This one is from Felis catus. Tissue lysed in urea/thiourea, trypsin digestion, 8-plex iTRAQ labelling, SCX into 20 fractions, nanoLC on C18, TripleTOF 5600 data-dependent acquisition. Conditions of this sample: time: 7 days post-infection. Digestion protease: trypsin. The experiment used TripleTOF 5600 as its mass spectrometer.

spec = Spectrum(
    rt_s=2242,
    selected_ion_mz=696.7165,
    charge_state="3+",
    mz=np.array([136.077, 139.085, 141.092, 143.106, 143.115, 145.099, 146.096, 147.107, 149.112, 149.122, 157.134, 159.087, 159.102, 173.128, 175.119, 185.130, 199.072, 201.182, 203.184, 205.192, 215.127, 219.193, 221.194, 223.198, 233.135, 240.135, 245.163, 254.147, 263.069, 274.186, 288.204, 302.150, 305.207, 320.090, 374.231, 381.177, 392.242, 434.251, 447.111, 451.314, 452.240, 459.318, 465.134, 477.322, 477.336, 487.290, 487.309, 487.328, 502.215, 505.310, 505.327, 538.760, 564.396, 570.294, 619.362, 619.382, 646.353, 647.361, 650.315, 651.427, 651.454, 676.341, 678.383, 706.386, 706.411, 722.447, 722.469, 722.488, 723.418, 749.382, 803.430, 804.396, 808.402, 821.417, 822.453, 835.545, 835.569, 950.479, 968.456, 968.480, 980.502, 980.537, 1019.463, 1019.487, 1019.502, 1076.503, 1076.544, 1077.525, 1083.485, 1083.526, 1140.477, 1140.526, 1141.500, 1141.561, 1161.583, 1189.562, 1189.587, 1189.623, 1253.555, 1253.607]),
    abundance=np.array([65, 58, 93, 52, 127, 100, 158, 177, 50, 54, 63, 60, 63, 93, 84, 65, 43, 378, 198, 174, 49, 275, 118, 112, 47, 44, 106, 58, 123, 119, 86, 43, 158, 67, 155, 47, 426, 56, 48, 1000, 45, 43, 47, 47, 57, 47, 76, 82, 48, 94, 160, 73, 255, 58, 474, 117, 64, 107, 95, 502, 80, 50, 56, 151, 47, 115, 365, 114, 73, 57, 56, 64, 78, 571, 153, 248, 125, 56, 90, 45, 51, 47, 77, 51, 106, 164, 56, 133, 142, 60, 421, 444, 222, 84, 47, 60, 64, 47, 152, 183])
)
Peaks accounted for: 451.31 y1 | 564.40 y2 | 651.43 y3 | 722.47 y4 | 835.55 y5 | 392.24 b1 | 505.33 b2 | 619.36 b3 | 706.41 b4 | 821.42 b5 | 968.46 b6 | 1083.49 b7 | 1140.53 b8 | 1253.61 b9 | 274.19 y2-NH3++ | 487.31 b2-H2O | 803.43 b5-H2O | 804.40 b5-NH3 | 1019.49 b7-CH4SO | 1076.50 b8-CH4SO | 1189.59 b9-CH4SO | 477.34 a2 | 320.09 internal M(+15.99)DG
Peptide: (+304.21)-SLNSDM(+15.99)DGILASLK(+304.21)
Reliability: 0.99
Next best: -
Precursor error: -5.6 ppm
Matched intensity: 43%
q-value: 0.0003
Protein's organism: Felis catus
Order not fixed by the main ion series: none